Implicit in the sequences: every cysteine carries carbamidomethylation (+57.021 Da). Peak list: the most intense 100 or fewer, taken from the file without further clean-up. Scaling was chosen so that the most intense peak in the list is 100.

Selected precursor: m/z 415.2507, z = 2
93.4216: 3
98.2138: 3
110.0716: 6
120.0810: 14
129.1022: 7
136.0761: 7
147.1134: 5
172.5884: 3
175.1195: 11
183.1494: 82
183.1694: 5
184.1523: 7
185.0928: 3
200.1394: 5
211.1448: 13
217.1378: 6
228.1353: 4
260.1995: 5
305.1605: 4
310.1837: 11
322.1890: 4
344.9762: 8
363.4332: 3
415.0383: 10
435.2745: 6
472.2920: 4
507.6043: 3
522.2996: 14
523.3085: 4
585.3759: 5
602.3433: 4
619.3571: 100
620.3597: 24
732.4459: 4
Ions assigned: 120.08 -> immonium F, 175.12 -> y1+, 183.15 -> a2+, 184.15 -> a2+ isotope, 185.09 -> int PS, 211.14 -> b2+, 305.16 -> y2-NH3+, 310.18 -> y5++, 322.19 -> y2+, 435.27 -> y3+, 522.30 -> y4+, 619.36 -> y5+, 620.36 -> y5+ isotope, 732.45 -> y6+
Shortlist:
1. PIPSLFR [secure, 99%]
PTMs: none; Elemental formula: C40H64N10O9; Calculated mass: 828.4858 Da; Cleavages seen: 6 of 6; Observed mass: 828.487 Da; Stretches of unproven order: none

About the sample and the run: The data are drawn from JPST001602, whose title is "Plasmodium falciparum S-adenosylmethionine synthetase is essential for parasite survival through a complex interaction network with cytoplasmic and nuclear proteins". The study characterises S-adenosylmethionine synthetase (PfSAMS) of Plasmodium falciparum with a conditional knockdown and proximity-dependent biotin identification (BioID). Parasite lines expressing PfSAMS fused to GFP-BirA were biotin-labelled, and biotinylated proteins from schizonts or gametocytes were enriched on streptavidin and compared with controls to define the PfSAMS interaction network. Proteolysis: trypsin. Fragmentation was done with HCD.